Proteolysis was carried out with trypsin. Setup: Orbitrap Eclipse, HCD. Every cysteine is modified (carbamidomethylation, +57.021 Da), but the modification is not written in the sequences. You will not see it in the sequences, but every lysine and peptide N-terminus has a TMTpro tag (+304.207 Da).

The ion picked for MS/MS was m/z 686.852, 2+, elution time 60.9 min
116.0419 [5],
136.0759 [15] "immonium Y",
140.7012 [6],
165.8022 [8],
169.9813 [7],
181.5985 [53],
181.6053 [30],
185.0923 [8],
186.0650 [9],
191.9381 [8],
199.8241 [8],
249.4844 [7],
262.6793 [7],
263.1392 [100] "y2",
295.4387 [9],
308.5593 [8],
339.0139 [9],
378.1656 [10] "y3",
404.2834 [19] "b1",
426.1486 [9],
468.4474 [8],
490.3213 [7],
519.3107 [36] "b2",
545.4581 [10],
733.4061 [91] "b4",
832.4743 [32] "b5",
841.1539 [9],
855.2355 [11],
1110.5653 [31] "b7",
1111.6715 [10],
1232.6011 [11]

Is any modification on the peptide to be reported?
No, none to report.

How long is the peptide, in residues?
Length: 9 residues.

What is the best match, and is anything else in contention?
VDVDVYDPF
How sure: confident, 99%

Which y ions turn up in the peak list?
y2 and y3.

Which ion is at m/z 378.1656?
m/z 378.1656 represents y3, namely the last 3 residues (DPF), charge 1+.

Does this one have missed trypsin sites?
No.

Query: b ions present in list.
b1, b2, b4, b5 and b7.